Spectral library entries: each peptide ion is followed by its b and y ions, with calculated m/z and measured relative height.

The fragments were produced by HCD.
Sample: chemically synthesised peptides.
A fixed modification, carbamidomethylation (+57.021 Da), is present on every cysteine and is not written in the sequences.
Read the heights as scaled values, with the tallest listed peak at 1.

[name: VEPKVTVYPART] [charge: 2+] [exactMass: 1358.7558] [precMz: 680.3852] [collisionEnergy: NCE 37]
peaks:
120.07;0.04 <y1>
229.12;0.09 <b2>
326.17;0.11 <b3>
444.26;0.23 <y4>
454.27;0.01 <b4>
517.80;0.10 <y9(2+)>
553.33;0.03 <b5>
566.33;0.10 <y10(2+)>
607.32;0.33 <y5>
706.39;0.37 <y6>
807.44;1.00 <y7>
906.50;0.86 <y8>
1034.60;0.15 <y9>
1131.65;0.23 <y10>

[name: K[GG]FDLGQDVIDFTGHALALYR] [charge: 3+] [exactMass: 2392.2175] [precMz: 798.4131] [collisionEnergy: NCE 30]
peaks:
175.12;0.11 <y1>
338.18;0.10 <y2>
390.21;0.34 <b2>
422.25;0.15 <y7(2+)>
450.76;0.10 <y8(2+)>
451.27;0.13 <y3>
459.72;0.04 <b7(2+)>
501.28;0.06 <y9(2+)>
505.24;0.32 <b3>
509.25;0.04 <b8(2+)>
522.30;0.20 <y4>
565.80;0.02 <b9(2+)>
574.81;0.28 <y10(2+)>
618.32;0.29 <b4>
623.31;0.05 <b10(2+)>
632.33;0.19 <y11(2+)>
635.39;0.26 <y5>
675.35;0.07 <b5>
688.87;0.15 <y12(2+)>
706.42;0.36 <y6>
738.40;0.19 <y13(2+)>
747.37;0.03 <b12(2+)>
795.92;0.21 <y14(2+)>
803.40;0.10 <b6>
843.48;0.17 <y7>
859.95;0.12 <y15(2+)>
879.93;0.12 <b15(2+)>
888.46;0.95 <y16(2+)>
900.51;0.39 <y8>
918.43;0.17 <b7>
945.00;0.44 <y17(2+)>
971.99;0.04 <b17(2+)>
1001.55;0.33 <y9>
1002.51;1.00 <y18(2+)>
1017.50;0.16 <b8>
1076.05;0.25 <y19(2+)>
1130.58;0.06 <b9>
1148.62;0.23 <y10>
1245.61;0.09 <b10>
1263.65;0.35 <y11>
1376.73;0.19 <y12>
1475.80;0.03 <y13>

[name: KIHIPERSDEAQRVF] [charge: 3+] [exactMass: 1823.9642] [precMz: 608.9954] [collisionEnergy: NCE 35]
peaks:
166.09;0.06 <y1>
242.19;0.02 <b2>
379.25;0.04 <b3>
492.33;0.03 <b4>
549.31;0.01 <y4>
554.28;0.06 <y9(2+)>
603.32;0.03 <b10(2+)>
618.80;0.02 <y10(2+)>
620.35;0.05 <y5>
667.33;1.00 <y11(2+)>
723.87;0.34 <y12(2+)>
749.39;0.08 <y6>
792.40;0.45 <y13(2+)>
848.94;0.14 <y14(2+)>
951.45;0.02 <y8>

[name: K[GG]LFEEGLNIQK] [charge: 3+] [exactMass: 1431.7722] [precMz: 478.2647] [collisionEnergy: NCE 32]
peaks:
147.11;0.29 <y1>
251.65;0.01 <y4(2+)>
275.17;0.39 <y2>
308.19;0.04 <y5(2+)>
316.67;0.02 <b4(2+)>
336.71;0.01 <y6(2+)>
356.23;0.38 <b2>
388.26;0.30 <y3>
502.30;1.00 <y4>
503.30;0.92 <b3>
579.81;0.02 <b9(2+)>
615.38;0.19 <y5>
632.34;0.39 <b4>
672.40;0.72 <y6>
761.38;0.09 <b5>
801.45;0.30 <y7>
818.40;0.39 <b6>
930.49;0.13 <y8>
931.49;0.13 <b7>
1045.53;0.07 <b8>
1158.62;0.01 <b9>

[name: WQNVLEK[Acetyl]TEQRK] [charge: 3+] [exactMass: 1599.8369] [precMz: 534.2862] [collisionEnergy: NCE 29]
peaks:
147.11;0.02 <y1>
216.14;0.01 <y3(2+)>
303.21;0.01 <y2>
315.15;0.15 <b2>
331.19;0.01 <y5(2+)>
416.24;0.08 <y6(2+)>
429.19;0.01 <b3>
431.27;0.05 <y3>
480.76;0.10 <y7(2+)>
537.30;0.35 <y8(2+)>
560.32;0.07 <y4>
586.84;0.20 <y9(2+)>
643.86;1.00 <y10(2+)>
661.36;0.17 <y5>
707.89;0.50 <y11(2+)>
831.47;0.14 <y6>
960.51;0.15 <y7>
1073.59;0.13 <y8>

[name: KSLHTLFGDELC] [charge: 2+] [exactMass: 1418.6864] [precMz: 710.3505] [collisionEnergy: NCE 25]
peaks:
179.05;1.00 <y1>
292.13;0.34 <y2>
421.18;0.03 <y3>
466.28;0.14 <b4>
500.27;0.10 <b9(2+)>
564.79;0.48 <b10(2+)>
567.32;0.07 <b5>
593.22;0.10 <y5>
621.33;0.66 <b11(2+)>
680.41;0.17 <b6>
740.29;0.17 <y6>
827.48;0.17 <b7>
853.38;0.03 <y7>
954.42;0.07 <y8>
999.53;0.10 <b9>
1091.48;0.03 <y9>
1128.57;0.34 <b10>
1241.65;0.48 <b11>

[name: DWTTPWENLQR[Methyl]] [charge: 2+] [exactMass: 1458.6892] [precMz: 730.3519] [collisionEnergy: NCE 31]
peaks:
189.13;0.04 <y1>
302.11;0.22 <b2>
317.19;0.02 <y2>
403.16;0.06 <b3>
430.22;0.01 <y6(2+)>
430.28;0.01 <y3>
478.75;0.27 <y7(2+)>
529.27;0.06 <y8(2+)>
544.32;0.09 <y4>
673.36;0.11 <y5>
859.44;0.10 <y6>
956.49;1.00 <y7>
1057.54;0.16 <y8>
1158.59;0.17 <y9>